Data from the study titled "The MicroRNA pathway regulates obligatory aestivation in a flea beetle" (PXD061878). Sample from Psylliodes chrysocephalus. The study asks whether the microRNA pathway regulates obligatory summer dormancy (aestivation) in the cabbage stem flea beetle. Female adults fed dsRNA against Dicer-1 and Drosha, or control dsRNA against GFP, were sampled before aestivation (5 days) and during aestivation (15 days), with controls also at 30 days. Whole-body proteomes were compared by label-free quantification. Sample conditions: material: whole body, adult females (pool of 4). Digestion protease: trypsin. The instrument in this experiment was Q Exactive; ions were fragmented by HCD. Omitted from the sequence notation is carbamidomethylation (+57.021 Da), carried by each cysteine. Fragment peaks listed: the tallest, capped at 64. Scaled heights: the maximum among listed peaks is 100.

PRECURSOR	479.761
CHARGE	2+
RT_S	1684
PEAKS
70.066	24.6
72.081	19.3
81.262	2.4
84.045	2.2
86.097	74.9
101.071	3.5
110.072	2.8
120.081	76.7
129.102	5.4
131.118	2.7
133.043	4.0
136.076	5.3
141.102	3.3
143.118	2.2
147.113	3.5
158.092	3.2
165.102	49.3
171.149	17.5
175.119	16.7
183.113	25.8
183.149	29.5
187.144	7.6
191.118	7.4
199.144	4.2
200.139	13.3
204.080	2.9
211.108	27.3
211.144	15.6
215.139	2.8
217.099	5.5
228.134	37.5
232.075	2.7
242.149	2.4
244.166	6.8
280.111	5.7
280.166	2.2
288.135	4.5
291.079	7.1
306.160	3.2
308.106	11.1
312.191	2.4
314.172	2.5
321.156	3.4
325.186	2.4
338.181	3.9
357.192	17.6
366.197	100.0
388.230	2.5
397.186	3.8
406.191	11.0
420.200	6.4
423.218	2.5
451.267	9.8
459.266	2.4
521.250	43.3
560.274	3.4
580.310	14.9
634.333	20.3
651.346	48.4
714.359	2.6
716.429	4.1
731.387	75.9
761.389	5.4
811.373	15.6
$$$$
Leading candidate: LNPLTNMR (99%)
Mods: none | Chemical formula: C40H71N13O12S | Share of listed intensity explained: 56% | Bonds covered: 7 of 7 | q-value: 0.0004 | Taxon: Psylliodes chrysocephalus | Order not shown by the fragments: none
Assignments: 366.197 y6 2+, 731.387 y6, 86.097 immonium L/I, 521.250 y4, 228.134 b2, 183.149 internal-PL-CO, 211.108 b2-NH3, 70.066 immonium P, 634.333 y5, 357.192 y6-H2O 2+, 175.119 y1, 211.144 internal-PL, 200.139 a2, 187.144 internal-LT-CO, 420.200 y3, 158.092 y1-NH3, 306.160 y2, 215.139 internal-LT, 714.359 y6-NH3, 423.218 y7 2+, 312.191 internal-PLT, 325.186 b3